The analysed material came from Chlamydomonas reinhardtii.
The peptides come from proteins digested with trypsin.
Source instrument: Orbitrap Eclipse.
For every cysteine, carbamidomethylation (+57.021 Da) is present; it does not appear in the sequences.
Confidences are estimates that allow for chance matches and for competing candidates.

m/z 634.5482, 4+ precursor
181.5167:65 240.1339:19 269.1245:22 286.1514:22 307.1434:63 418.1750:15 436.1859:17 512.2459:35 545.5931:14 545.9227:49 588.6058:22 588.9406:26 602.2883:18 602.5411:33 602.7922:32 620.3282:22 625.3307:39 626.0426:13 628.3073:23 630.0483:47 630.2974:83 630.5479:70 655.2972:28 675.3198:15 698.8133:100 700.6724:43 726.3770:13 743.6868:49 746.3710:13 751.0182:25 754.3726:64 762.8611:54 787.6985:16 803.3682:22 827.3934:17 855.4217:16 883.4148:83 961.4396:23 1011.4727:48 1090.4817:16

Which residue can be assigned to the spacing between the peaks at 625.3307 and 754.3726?
The gap equals 129.0419 and corresponds to glutamate (E), which has a residue mass of 129.0426.

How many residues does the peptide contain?
Number of residues: 20.

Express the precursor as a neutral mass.
Neutral mass: 2534.164 Da; formula: (m/z − 1.00728) × 4.

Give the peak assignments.
307.1434: y2+ | 436.1859: y3+ | 655.2972: y10++ | 698.8133: y11++ | 762.8611: y12++ | 675.3198: y16+++ | 602.2883: y19++++ | 286.1514: b2+ | 512.2459: b4+ | 625.3307: b5+ | 754.3726: b6+ | 883.4148: b7+ | 1011.4727: b8+ | 700.6724: b17+++ | 743.6868: b18+++ | 418.1750: y3-H2O+ | 269.1245: b2-NH3+ | 726.3770: a6+ | 855.4217: a7+ | 630.0483: parent-H2O++++ | 630.2974: parent-NH3++++ | 602.5411: y19++++ 13C | 602.7922: y19++++ 13C2 | 630.5479: parent-NH3++++ 13C

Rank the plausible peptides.
ERPELEEQKSTMLRQEDECK 0.99